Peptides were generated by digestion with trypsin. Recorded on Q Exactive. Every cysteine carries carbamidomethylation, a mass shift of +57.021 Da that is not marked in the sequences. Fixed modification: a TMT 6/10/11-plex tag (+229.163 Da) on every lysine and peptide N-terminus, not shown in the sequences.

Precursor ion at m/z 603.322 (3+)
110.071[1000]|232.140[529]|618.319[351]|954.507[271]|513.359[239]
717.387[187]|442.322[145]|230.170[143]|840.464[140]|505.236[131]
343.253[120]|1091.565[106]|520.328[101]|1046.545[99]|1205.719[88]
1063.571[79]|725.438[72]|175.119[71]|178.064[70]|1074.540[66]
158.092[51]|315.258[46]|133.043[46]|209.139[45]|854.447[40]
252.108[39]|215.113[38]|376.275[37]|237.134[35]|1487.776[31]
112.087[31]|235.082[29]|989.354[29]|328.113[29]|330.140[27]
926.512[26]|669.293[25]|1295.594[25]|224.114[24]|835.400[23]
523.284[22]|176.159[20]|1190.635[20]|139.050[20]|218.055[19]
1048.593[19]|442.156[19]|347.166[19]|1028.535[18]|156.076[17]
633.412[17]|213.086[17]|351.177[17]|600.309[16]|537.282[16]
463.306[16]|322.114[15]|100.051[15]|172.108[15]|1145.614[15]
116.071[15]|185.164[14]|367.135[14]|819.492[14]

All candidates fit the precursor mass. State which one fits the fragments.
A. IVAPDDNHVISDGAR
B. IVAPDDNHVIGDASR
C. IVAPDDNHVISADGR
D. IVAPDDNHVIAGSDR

C (IVAPDDNHVISADGR). Ion types: b and y; matched: 14 for A, 14 for B, 16 for C and 14 for D.

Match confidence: 99%
Annotation: 110.071 [H immonium]; 112.087 [R-17 immonium]; 158.092 [y1-17]; 175.119 [y1]; 209.139 [int(HV-28)]; 213.086 [int(PD)]; 215.113 [y2-17]; 224.114 [int(NH-28)]; 230.170 [intact tag]; 232.140 [y2]; 237.134 [int(HV)]; 252.108 [int(NH)]; 315.258 [a1]; 328.113 [int(PDD)]; 330.140 [y3-17]; 343.253 [b1]; 347.166 [y3]; 351.177 [int(NHV)]; 367.135 [int(DNH)]; 442.156 [int(PDDN)]; 442.322 [b2]; 505.236 [y5]; 513.359 [b3]; 537.282 [b8-18^2]; 600.309 [y6-18]; 618.319 [y6]; 717.387 [y7]; 725.438 [b5]; 840.464 [b6]; 854.447 [y8]; 926.512 [a7]; 954.507 [b7]; 1063.571 [a8]; 1074.540 [b8-17]; 1091.565 [b8]; 1190.635 [b9]; 1295.594 [y12]